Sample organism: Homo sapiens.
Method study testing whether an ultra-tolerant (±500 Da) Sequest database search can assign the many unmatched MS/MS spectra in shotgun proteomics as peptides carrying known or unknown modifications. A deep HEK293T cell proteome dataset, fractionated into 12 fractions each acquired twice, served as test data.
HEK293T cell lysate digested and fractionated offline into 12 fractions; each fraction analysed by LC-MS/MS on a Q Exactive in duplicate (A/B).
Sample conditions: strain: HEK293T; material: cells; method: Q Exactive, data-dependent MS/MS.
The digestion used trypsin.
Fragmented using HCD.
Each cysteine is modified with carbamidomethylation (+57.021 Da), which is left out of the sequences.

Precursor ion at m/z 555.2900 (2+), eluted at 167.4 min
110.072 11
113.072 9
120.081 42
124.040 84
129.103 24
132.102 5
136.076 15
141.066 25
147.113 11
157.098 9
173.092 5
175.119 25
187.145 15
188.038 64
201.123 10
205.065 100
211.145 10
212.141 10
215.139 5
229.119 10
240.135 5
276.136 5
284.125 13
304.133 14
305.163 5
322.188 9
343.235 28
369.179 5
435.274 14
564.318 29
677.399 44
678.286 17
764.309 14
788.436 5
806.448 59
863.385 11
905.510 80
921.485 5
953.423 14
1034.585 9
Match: GM[+15.9949]VEIELFR
Posterior probability: 0.99
Modifications: oxidation on M2
Chemical formula: C49H80N12O15S
Protein: Structural maintenance of chromosomes protein 5 (SMC5, Q8IY18)
Location: 121-129
Measured neutral mass: 1108.565 Da
Order not fixed by the main ion series: G1-M2
Ion assignments: 175.119 [y1] | 322.188 [y2] | 435.274 [y3] | 564.318 [y4] | 677.399 [y5] | 806.448 [y6] | 905.510 [y7] | 205.065 [b2] | 304.133 [b3] | 305.163 [y2-NH3] | 788.436 [y6-H2O] | 141.066 [b2-CH4SO] | 240.135 [b3-CH4SO] | 369.179 [b4-CH4SO] | 276.136 [a3] | 201.123 [internal-VE-CO] | 229.119 [internal-VE] | 120.081 [imm F]